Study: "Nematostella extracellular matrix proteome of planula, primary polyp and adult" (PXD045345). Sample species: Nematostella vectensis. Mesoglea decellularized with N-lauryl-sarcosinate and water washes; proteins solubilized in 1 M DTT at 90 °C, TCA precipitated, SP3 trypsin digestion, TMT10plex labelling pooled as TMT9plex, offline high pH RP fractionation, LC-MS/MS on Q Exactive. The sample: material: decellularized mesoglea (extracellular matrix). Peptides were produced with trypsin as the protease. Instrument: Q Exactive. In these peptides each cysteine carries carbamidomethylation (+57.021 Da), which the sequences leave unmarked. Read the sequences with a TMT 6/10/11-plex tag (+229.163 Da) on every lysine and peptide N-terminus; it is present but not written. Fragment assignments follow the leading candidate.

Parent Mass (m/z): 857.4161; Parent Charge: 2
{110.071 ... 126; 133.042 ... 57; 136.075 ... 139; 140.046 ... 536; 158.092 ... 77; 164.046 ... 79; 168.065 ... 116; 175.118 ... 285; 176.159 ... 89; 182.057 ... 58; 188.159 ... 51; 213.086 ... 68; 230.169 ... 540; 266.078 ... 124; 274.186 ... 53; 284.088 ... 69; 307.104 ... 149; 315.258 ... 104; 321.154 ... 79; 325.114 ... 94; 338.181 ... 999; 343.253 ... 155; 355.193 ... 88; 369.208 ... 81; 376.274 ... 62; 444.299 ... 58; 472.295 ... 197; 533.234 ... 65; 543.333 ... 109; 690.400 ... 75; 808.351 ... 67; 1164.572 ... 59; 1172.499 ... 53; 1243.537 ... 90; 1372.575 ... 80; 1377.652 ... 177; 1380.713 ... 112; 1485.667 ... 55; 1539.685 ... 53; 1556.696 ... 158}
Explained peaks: [(136.075, "imm. Y"), (158.092, "y1-NH3"), (175.118, "y1"), (213.086, "internal-PD"), (230.169, "tag ion"), (315.258, "a1"), (321.154, "y2-NH3"), (338.181, "y2"), (343.253, "b1"), (444.299, "a2"), (472.295, "b2"), (533.234, "y4-NH3"), (543.333, "b3"), (690.400, "b4"), (808.351, "y7"), (1164.572, "b9")]
Plausible peptides:
  LEAFSEGSNPDYR [0.99]
Modified residues: only the fixed ones; Theoretical neutral mass: 1712.8209 Da; Precursor mass error: -1.9 ppm; Share of listed intensity explained: 54%; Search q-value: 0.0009; Measured neutral mass: 1712.818 Da; Order not shown by the fragments: S5-E6, G7-N9, P10-D11